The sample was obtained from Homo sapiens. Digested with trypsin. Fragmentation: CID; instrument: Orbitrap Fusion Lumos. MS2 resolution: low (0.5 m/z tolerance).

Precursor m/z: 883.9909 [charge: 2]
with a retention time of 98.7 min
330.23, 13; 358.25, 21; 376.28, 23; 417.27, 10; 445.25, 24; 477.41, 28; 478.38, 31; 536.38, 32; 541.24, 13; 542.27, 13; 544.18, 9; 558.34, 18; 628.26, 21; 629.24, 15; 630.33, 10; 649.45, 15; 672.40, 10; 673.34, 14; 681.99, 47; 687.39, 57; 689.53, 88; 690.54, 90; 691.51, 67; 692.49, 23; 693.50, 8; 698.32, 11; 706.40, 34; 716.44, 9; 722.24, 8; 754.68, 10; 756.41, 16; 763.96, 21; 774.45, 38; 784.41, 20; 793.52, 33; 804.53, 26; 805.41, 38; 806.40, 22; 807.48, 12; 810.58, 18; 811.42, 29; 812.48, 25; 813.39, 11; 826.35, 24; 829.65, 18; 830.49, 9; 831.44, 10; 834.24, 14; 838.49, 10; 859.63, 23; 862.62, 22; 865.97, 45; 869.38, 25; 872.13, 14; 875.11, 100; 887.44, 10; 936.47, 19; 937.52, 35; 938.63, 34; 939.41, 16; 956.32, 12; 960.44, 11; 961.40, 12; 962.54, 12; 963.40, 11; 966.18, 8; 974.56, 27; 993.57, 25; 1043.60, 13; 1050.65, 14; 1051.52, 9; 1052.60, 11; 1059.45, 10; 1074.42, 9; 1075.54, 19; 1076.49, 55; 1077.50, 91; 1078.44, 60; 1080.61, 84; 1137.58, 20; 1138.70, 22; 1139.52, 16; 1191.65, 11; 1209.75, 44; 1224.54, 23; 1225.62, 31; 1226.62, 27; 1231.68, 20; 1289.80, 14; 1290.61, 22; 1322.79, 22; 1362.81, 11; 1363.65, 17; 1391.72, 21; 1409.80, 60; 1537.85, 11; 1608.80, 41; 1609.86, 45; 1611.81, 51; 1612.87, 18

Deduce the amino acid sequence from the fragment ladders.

Neutral mass 1765.967 Da (precursor m/z 883.9909, 2+).

Series: y; read from: C-terminus; start: water plus a proton (19.018):
y1 376.28: +357.26 = K(+229.16)
y2 536.38: +160.10 = C(+57.02)
y3 649.45: +113.07 = L/I
y4 706.40: +56.95 = G
y5 793.52: +87.12 = S
y7 993.57: +200.05 = maybe A + E, or L/I + S, or T + V; order not shown
y8 1080.61: +87.04 = S
y9 1209.75: +129.14 = E
y10 1322.79: +113.04 = L/I
y11 1409.80: +87.01 = S
Intact peptide (MH+) less the final y ion: 357.17 = Q with the terminal +229.16

Take a proton (1.007) as the start and read the b series from the N-terminus:
b1 358.25: +357.24 = Q with the terminal +229.16
b2 445.25: +87.00 = S
b3 558.34: +113.09 = L/I
b4 687.39: +129.05 = E
b5 774.45: +87.06 = S
b6 887.44: +112.99 = L/I
b7 974.56: +87.12 = S
b? 1231.68: +257.12 = maybe A + W, or C(+57.02) + P, or E + Q, or R + T; order not shown
b? 1391.72: +160.04 = C(+57.02)
From the last b ion up to MH+ less water: 357.24 = K(+229.16)

Calculated mass 1765.965 Da; matched peptide [TMT6plex]-QSLESLSSGLC[Carbamidomethyl]K[TMT6plex]. Note that the steps do not separate L from I.

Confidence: 0.99
Marked peaks: y1 +K[TMT6plex] = 376.28, y2 +C[Carbamidomethyl] = 536.38, y3 +L = 649.45, y4 +G = 706.40, y5 +S = 793.52, y7 +LS = 993.57, y8 +S = 1080.61, y9 +E = 1209.75, y10 +L = 1322.79, y11 +S = 1409.80, b1 +[TMT6plex]-Q = 358.25, b2 +S = 445.25, b3 +L = 558.34, b4 +E = 687.39, b5 +S = 774.45, b6 +L = 887.44, b7 +S = 974.56, b10 +SGL = 1231.68, b11 +C[Carbamidomethyl] = 1391.72, y9-H2O = 1191.65, b5-H2O = 756.41, b8-H2O = 1043.60, a1 = 330.23, a2 = 417.27, precursor-H2O++ = 875.11